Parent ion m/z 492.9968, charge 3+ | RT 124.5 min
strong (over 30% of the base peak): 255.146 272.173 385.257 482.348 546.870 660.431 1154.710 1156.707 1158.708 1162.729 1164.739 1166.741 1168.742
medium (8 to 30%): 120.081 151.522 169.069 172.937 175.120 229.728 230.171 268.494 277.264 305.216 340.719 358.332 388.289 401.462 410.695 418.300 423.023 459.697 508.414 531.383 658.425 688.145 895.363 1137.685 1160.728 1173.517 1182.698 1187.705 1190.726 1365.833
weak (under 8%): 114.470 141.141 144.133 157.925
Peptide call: (+304.21)-LLK(+304.21)ELPR (50%); (+304.21)-IIK(+304.21)ELPR (50%)
Measured neutral mass: 1475.969 Da
Ion assignments for the leading candidate:
175.12	y(1)
272.17	y(2)
385.26	y(3)
418.30	b(1)
531.38	b(2)
482.35	b(3)^2
546.87	b(4)^2
255.15	y(2)-NH3
305.22	cleaved tag

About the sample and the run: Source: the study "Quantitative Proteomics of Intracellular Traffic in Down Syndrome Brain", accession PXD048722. Sample species: Mus musculus. The sample: strain: Ts65Dn x B6C3F1 offspring; material: cerebral cortex synaptic fraction; extract: Triton-insoluble synaptic fraction. The protease used was trypsin. MS instrument: Orbitrap Fusion.